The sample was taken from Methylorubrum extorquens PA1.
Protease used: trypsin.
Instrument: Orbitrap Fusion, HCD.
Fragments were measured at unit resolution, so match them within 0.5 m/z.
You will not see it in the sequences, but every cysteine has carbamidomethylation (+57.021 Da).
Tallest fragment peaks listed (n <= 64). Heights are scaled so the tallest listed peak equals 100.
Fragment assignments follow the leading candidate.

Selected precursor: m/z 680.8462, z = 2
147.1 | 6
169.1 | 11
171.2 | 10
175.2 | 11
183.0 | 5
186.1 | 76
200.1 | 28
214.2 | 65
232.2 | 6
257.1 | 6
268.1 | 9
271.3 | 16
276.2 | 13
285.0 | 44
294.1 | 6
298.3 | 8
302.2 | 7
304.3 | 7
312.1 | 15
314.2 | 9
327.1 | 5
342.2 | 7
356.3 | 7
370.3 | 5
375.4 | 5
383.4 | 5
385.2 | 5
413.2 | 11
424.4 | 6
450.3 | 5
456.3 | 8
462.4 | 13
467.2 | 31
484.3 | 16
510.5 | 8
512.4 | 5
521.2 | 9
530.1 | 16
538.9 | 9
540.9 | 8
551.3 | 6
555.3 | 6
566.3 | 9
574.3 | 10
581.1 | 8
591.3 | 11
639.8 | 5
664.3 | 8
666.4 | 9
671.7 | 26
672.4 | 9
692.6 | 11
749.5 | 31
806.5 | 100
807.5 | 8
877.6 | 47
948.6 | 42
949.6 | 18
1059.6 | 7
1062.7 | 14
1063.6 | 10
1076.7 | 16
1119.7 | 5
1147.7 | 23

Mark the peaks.
y1 = 175.2; y2 = 276.2; y3 = 375.4; y4 = 462.4; y5 = 591.3; y6 = 692.6; y7 = 749.5; y8 = 806.5; y9 = 877.6; y10 = 948.6; y11 = 1076.7; y11^2 = 538.9; y12 = 1147.7; b2 = 214.2; b4 = 413.2; b5 = 484.3; b6 = 555.3; y11-17 = 1059.6; b3-17 = 268.1; a2 = 186.1; a3 = 257.1; a4 = 385.2; a5 = 456.3; y12^2 or y5-17 = 574.3; y8 isotope = 807.5; y10 isotope = 949.6

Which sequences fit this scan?
NVAQAAGGTESVTR
Confidence in the match: 99%